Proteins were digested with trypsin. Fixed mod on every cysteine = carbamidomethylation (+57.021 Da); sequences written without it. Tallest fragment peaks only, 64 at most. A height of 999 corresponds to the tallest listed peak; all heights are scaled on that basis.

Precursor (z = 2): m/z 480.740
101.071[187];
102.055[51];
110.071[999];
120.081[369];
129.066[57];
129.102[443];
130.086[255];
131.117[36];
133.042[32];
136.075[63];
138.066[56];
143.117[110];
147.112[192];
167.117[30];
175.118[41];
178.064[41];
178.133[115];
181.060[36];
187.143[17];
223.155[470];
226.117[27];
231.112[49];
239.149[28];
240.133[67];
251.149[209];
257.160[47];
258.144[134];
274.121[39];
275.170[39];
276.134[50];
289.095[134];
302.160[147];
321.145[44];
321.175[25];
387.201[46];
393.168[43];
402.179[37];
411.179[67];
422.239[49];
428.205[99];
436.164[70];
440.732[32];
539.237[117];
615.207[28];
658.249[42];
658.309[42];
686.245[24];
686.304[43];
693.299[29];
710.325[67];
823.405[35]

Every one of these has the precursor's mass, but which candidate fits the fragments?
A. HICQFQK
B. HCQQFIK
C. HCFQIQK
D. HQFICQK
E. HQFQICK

(A)
Tally of matched b and y ions: 9 for A, 2 for B, 4 for C, 4 for D and 2 for E.

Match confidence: secure
Identified fragments: 101.071 imm(Q), 110.071 imm(H), 120.081 imm(F), 129.102 y1-H2O, 130.086 y1-NH3, 133.042 imm(C(cam)), 147.112 y1, 223.155 a2, 251.149 b2, 257.160 y2-H2O, 258.144 y2-NH3, 274.121 internal IC, 275.170 y2, 276.134 internal QF, 289.095 internal CQ, 393.168 b3-H2O, 402.179 internal ICQ, 411.179 b3, 422.239 y3, 436.164 internal CQF, 539.237 b4, 658.309 a5, 686.304 b5, 693.299 y5-NH3, 710.325 y5, 823.405 y6